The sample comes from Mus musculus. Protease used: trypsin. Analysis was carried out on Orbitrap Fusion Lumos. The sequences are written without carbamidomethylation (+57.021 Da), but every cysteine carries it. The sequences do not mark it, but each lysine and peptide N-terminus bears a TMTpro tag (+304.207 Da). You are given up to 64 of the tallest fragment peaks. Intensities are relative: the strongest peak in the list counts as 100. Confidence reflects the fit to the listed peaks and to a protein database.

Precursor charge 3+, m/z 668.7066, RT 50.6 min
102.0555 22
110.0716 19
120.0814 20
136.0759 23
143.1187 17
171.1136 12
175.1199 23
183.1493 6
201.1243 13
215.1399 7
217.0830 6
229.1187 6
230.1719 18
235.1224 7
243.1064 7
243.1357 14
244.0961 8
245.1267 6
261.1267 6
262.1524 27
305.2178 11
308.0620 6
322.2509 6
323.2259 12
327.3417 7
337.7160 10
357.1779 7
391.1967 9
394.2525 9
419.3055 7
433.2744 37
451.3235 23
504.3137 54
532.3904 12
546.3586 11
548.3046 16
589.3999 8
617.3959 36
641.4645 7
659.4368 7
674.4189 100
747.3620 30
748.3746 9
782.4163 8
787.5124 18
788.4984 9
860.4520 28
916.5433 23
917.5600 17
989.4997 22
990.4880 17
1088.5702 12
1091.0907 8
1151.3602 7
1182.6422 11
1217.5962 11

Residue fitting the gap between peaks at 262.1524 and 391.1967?
The spacing of 129.0443 matches glutamate (E), whose residue mass is 129.0426.

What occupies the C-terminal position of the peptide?
Arginine, symbol R.

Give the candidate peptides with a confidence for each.
QAIGIEVELNEIESR, probability 99%

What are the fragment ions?
175.1199: y1
262.1524: y2
391.1967: y3
747.3620: y6
860.4520: y7
989.4997: y8
1088.5702: y9
1217.5962: y10
433.2744: b1
504.3137: b2
617.3959: b3
674.4189: b4
787.5124: b5
916.5433: b6
245.1267: y2-NH3
589.3999: a3
143.1187: IG-CO internal
171.1136: IG internal
201.1243: EV-CO internal
215.1399: IE-CO internal
217.0830: ES internal
229.1187: EV internal
243.1357: IE internal
244.0961: NE internal
357.1779: ELN internal
102.0555: immonium E
305.2178: intact tag